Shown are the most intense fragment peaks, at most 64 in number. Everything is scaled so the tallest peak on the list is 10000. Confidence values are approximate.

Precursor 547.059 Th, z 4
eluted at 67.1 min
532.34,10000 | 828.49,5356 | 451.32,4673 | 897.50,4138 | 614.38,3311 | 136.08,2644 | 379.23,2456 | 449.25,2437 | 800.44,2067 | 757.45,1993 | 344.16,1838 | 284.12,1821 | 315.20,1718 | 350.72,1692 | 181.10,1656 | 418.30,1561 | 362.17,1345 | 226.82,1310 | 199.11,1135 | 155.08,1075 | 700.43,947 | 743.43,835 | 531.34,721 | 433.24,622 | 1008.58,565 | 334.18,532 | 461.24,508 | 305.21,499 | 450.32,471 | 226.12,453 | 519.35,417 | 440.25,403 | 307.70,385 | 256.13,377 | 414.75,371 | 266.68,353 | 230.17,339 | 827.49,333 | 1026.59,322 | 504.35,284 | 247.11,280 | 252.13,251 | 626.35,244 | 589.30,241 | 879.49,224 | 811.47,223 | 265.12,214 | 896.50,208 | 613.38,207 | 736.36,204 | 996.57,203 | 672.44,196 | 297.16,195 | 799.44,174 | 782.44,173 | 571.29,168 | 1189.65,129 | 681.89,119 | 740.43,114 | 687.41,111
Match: [TMTpro]-INPAGAPTYVPGEYK[TMTpro] (confident, 99%)
Modified residues: a TMTpro tag on the N-terminus and a TMTpro tag on K15
Formula: C89[13C]14H159N19[15N]4O28
Calculated monoisotopic mass: 2184.2076 Da
Intensity explained: 77%
Bond coverage: 11 of 14
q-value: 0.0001
Fragment ions:
451.32 y1
614.38 y2
307.70 y2++
743.43 y3
897.50 y5
449.25 y5++
996.57 y6
418.30 b1
532.34 b2
700.43 b4
757.45 b5
828.49 b6
1026.59 b8
1189.65 b9
782.44 y4-H2O
879.49 y5-H2O
440.25 y5-H2O++
811.47 b6-NH3
1008.58 b8-H2O
504.35 a2
672.44 a4
155.08 int. PG
181.10 int. PT-H2O
199.11 int. PT
226.12 int. PAG
247.11 int. TY-H2O
265.12 int. TY
284.12 int. PGE
297.16 int. PAGA
344.16 int. PTY-H2O
362.17 int. PTY
461.24 int. PTYV
136.08 imm Y
305.21 cleaved tag

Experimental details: Digestion: trypsin. These spectra were measured on Orbitrap Fusion Lumos.